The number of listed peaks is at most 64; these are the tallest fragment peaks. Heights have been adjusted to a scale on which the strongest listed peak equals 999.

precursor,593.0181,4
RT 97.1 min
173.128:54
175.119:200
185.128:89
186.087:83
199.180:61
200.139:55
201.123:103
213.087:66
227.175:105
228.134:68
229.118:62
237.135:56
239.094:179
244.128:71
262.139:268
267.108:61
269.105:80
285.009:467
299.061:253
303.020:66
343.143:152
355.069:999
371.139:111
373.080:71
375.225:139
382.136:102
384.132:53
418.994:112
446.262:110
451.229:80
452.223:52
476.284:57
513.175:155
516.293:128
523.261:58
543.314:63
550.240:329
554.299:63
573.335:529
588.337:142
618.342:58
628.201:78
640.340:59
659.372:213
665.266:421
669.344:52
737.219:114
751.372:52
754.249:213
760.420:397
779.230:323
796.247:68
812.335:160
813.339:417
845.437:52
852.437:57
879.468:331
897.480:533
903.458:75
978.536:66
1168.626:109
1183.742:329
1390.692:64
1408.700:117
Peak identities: y2 = 262.139 | y3 = 375.225 | y4 = 446.262 | y6 = 588.337 | y7 = 659.372 | y8 = 760.420 | y9 = 897.480 | y12 = 1168.626 | b2 = 186.087 | y2-H2O = 244.128 | y9-H2O = 879.468 | y10-H2O = 978.536 | y13-H2O++ = 640.340 | y14-NH3 = 1408.700 | b7-NH3 = 796.247 | int. HED = 382.136 | int. DMH = 384.132 | int. DMHE = 513.175
Top hit: NADMHEDMQETAVHTAAAALDK [90%]
PTMs: none | Precursor error: +0.4 ppm | Share of listed intensity explained: 29% | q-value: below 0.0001 | Source protein: Probable dynein light chain (Q94748) | Protein positions: 10-31 | Organism: Schistosoma mansoni | Measured neutral mass: 2368.043 Da | Residues the ladder does not order: N1-A2, D3-E10, T11-V13, D21-K22

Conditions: The biological material was derived from Schistosoma mansoni. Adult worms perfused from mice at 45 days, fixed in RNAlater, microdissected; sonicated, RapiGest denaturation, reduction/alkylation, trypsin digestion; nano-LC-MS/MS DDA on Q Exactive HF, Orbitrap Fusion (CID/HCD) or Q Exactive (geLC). Conditions of this sample: material: male head; time: adult, 45 days after mouse infection; sex: male. Digested with trypsin.